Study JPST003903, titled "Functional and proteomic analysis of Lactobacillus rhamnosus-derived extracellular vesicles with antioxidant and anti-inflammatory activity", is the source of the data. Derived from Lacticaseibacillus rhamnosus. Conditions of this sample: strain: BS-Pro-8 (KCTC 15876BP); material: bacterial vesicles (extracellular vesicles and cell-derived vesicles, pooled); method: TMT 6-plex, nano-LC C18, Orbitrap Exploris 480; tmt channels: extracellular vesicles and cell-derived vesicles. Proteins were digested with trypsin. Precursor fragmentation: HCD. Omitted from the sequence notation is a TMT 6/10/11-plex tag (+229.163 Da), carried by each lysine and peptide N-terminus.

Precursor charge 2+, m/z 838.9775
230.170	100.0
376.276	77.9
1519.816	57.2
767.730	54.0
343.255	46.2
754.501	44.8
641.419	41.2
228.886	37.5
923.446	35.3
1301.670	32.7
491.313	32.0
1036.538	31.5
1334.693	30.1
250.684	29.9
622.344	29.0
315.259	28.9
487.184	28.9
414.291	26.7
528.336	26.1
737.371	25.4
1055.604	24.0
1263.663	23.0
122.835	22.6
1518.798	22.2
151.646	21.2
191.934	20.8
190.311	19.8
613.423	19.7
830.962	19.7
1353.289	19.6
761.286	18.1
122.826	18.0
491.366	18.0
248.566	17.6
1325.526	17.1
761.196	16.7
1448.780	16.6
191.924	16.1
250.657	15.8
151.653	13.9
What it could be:
  IANIIWDMDK | 99%
Precursor error: +1.9 ppm
Matched intensity: 54%
Bond coverage: 8 of 9
Protein: Uncharacterized protein (BWR10_07550, A0A2A5L757)
Protein positions: 82-91
Protein's organism: Lacticaseibacillus rhamnosus
Stretches of unproven order: M8-D9
Annotated peaks: 230.170 [intact tag], 376.276 [y1+], 343.255 [b1+], 754.501 [b5+], 641.419 [b4+], 923.446 [y5+], 1301.670 [b9+], 1036.538 [y6+], 1334.693 [y9+], 622.344 [y3+], 315.259 [a1+], 414.291 [b2+], 528.336 [b3+], 737.371 [y4+], 1055.604 [b7+], 1263.663 [y8+], 613.423 [a4+]